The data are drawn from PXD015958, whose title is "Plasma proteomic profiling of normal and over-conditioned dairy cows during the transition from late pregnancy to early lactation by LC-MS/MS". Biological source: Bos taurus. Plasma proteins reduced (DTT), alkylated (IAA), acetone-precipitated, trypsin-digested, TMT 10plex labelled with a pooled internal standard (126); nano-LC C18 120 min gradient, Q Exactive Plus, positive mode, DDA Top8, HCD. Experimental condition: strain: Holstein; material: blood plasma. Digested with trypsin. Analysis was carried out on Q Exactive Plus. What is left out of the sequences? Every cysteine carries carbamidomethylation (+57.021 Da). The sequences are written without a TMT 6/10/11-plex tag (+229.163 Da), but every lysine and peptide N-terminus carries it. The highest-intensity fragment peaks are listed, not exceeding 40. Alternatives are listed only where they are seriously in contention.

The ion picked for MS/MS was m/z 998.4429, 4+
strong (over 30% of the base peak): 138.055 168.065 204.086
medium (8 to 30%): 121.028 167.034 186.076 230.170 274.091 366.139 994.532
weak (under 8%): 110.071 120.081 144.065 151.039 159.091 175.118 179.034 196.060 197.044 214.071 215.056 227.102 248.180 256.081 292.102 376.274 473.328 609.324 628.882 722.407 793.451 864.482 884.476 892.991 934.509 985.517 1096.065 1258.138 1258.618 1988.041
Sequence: TFMLAASWN[Glycan:HexNAc4Hex5NeuAc2]GTK picked at isotope +1 - 90%
Monoisotopic mass: 3988.7421 Da | Explained intensity: 81% | Precursor neutral mass: 3989.742 Da (M+1 peak) | Residues the ladder does not order: T1-M3, S7-T11
Labelled peaks:
- 376.274: y_1 +K
- 609.324: b_3 +TFM
- 722.407: b_4 +L
- 793.451: b_5 +A
- 864.482: b_6 +A
- 138.055: HexNAc fragment oxonium
- 144.065: HexNAc fragment oxonium
- 168.065: HexNAc-2H2O oxonium
- 186.076: HexNAc-H2O oxonium
- 204.086: HexNAc oxonium
- 274.091: NeuAc-H2O oxonium
- 292.102: NeuAc oxonium
- 366.139: HexHexNAc oxonium
- 892.991: Y0++
- 994.532: Y1++
- 1096.065: Y2++
- 1988.041: Y1
- 120.081: immonium F
- 159.091: immonium W
- 230.170: tag ion